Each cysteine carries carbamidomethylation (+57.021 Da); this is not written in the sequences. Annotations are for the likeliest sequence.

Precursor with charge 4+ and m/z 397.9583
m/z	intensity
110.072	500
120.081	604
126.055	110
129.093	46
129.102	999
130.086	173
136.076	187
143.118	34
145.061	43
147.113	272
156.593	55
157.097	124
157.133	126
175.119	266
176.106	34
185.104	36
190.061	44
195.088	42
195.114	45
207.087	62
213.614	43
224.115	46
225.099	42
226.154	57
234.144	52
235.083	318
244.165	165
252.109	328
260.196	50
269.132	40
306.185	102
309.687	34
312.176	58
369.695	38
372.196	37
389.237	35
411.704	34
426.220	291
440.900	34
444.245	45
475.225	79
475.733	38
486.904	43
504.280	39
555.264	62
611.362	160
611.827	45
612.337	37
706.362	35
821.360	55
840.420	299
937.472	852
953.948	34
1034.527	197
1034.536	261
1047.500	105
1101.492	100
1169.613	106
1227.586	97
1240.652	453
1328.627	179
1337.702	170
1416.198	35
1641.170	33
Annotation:
| m/z | ion |
|---|---|
| 175.119 | y1 +R |
| 312.176 | y2 +H |
| 156.593 | y2^2 |
| 185.104 | y3^2 +G |
| 426.220 | y4 +G |
| 213.614 | y4^2 |
| 555.264 | y5 +E |
| 1169.613 | y10 |
| 1240.652 | y11 +A |
| 1337.702 | y12 +P |
| 252.109 | b2 +NH |
| 444.245 | b8^2 |
| 1034.536 | b9 +F |
| 269.132 | y5-H2O^2 |
| 611.827 | y11-H2O^2 |
| 235.083 | b2-NH3 |
| 224.115 | a2 |
| 195.088 | internal GH |
| 110.072 | immonium H |
| 120.081 | immonium F |
Proposed sequence: NHPAIRPTFEGGHR (prob. 99%)
Precursor mass error: +1.4 ppm; Bonds covered: 9 of 13; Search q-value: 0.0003; Protein's organism: Nematostella vectensis; Observed mass: 1587.804 Da; Stretches of unproven order: N1-H2, I5-T8

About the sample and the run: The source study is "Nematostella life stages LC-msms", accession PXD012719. Material from Nematostella vectensis was analysed. Digested with trypsin. Note that the instrument was Q Exactive. The software merged each recognised isotope cluster into one peak at charge 1.